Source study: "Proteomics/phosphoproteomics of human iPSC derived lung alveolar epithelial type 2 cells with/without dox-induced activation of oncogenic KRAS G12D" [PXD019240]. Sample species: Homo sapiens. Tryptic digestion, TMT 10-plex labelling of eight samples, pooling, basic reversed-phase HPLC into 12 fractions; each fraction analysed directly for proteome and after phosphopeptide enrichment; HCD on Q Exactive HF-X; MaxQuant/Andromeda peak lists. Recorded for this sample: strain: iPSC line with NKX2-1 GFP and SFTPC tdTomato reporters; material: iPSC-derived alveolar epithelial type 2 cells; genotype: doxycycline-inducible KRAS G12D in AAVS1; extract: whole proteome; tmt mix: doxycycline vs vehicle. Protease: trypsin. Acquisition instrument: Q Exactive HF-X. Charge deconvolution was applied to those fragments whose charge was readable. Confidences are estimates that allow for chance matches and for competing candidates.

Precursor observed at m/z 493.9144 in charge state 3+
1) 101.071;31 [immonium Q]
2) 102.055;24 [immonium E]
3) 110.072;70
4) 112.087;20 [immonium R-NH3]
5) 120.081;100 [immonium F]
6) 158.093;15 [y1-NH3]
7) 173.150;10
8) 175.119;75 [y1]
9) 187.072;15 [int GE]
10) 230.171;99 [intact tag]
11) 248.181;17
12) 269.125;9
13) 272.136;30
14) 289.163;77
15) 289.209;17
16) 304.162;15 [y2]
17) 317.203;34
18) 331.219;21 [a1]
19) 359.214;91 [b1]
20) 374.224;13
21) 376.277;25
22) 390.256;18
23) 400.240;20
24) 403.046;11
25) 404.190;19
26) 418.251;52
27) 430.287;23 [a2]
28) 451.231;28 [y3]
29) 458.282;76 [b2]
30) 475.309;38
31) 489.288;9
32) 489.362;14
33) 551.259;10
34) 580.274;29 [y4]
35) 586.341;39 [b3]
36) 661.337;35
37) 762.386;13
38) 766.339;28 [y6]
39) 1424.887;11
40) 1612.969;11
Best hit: (+229.16)-EVQQGEEFER
Reliability: 99%
Other possibilities: -
Formula: C60[13C]4H99N16[15N]O23; Intensity explained: 57%; Protein's organism: Homo sapiens; Observed mass: 1478.721 Da; Stretches of unproven order: G5-E6